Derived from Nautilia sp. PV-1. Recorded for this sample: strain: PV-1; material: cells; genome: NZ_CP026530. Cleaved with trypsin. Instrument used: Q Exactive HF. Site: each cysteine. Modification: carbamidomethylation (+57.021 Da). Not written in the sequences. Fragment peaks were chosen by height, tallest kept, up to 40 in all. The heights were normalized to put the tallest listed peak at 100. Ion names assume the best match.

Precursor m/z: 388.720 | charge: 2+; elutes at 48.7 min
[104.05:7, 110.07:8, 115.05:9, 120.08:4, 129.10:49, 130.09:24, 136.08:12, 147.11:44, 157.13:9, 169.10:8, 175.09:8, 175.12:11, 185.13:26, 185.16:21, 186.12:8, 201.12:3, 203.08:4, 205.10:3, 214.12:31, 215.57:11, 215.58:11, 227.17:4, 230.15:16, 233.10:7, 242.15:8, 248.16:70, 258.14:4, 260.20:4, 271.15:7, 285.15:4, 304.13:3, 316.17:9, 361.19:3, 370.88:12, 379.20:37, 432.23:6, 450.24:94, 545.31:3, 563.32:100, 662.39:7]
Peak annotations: 147.11 [y1 +K]; 248.16 [y2 +T]; 379.20 [y3 +M]; 450.24 [y4 +A]; 563.32 [y5 +I]; 662.39 [y6 +V]; 115.05 [b2 +GG]; 214.12 [b3 +V]; 129.10 [y1-H2O]; 130.09 [y1-NH3]; 230.15 [y2-H2O]; 361.19 [y3-H2O]; 432.23 [y4-H2O]; 545.31 [y5-H2O]; 186.12 [a3]; 157.13 [int. IA-CO]; 175.09 [int. AM-CO]; 185.13 [int. IA]; 203.08 [int. AM]; 205.10 [int. MT-CO]; 233.10 [int. MT]; 304.13 [int. AMT]; 316.17 [int. IAM]; 104.05 [M immonium]
First choice: GGVIAMTK
ID confidence: confident, 99%
Modified residues: none; Chemical formula: C33H61N9O10S; Theoretical neutral mass: 775.4262 Da; Intensity explained: 82%; Bonds covered: 6 of 7; Source protein: 3-oxoacyl-[acyl-carrier-protein] reductase (fabG, B9L7V7); Observed mass: 775.425 Da; Stretches of unproven order: none